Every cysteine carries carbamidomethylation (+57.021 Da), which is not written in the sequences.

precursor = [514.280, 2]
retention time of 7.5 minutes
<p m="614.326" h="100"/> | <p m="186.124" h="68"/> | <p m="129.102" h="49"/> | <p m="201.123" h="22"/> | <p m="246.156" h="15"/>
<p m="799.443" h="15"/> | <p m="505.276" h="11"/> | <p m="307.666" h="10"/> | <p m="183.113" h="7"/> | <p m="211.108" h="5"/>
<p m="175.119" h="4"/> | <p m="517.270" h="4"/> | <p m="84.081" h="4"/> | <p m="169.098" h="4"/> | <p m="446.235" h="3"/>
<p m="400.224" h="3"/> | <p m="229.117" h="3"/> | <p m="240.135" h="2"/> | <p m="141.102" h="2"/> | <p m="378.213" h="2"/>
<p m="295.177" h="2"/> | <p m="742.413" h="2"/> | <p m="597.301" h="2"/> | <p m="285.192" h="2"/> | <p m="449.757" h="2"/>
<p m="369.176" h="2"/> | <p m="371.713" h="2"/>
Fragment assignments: 175.119 -> y(1); 246.156 -> y(2); 446.235 -> y(4); 517.270 -> y(5); 614.326 -> y(6); 307.666 -> y(6)²⁺; 742.413 -> y(7); 371.713 -> y(7)²⁺; 799.443 -> y(8); 400.224 -> y(8)²⁺; 449.757 -> y(9)²⁺; 229.117 -> b(2); 597.301 -> y(6)-NH3; 211.108 -> b(2)-H2O; 201.123 -> a(2); 505.276 -> precursor-H2O²⁺; 141.102 -> internal PA-CO; 169.098 -> internal PA; 186.124 -> internal GK; 240.135 -> internal PAA; 285.192 -> internal VGK; 369.176 -> internal PAAE; 84.081 -> immonium K-NH3
Sequence: EVGKPAAEAR [99%]
Bonds covered: 8 of 9 | From protein: aldehyde dehydrogenase (NAD(+)) (aldH, Q0RHH2) | Protein's organism: Frankia alni | Precursor neutral mass: 1026.545 Da

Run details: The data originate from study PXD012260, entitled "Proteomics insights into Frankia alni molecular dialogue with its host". The sample material stems from Frankia alni ACN14a. The sample: strain: ACN14a. Proteins were subjected to digestion with trypsin. Acquisition instrument: Q Exactive.